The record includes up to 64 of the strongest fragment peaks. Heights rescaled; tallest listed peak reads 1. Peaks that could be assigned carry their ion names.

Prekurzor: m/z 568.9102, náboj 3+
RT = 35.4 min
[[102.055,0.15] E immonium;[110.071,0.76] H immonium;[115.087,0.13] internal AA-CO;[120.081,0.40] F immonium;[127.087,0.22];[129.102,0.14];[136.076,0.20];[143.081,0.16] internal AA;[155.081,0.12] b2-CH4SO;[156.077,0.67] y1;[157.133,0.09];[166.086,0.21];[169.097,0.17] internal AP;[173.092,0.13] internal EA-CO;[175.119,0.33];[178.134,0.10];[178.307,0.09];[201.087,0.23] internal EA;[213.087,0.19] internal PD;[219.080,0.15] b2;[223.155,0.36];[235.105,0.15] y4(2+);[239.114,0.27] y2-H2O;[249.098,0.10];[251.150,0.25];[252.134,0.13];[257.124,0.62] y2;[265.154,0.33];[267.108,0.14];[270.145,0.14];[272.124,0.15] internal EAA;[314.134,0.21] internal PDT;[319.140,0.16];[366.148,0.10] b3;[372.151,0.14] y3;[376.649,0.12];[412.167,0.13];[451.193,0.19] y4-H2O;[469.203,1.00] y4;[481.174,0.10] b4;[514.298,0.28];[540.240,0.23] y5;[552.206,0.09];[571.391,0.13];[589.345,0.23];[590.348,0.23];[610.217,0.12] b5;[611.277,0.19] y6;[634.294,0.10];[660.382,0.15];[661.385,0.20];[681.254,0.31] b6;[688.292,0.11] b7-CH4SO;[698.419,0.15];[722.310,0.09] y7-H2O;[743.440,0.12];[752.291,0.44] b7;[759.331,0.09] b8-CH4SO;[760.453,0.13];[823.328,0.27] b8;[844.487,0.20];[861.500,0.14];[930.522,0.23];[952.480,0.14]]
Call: M[Oxidation]AFDEAAAAAEAAPDTH
Chance of being right: 99%
Theoretical neutral mass: 1703.7097 Da
Precursor error: -0.6 ppm
Intensity explained: 58%
Cleavages seen: 13 of 16
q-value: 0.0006
Source protein: Cuticle protein 6 (O3P69_007026, A0AAW0V2E6)
Organism: Scylla paramamosain
Measured neutral mass: 1703.709 Da
Residues whose order the peaks leave open: M1-A2, A9-E11

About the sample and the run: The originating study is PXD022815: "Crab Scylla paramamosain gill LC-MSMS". Species of origin: Scylla paramamosain. Proteins were digested with trypsin. Spectra from Orbitrap Fusion Lumos, fragmentation method HCD.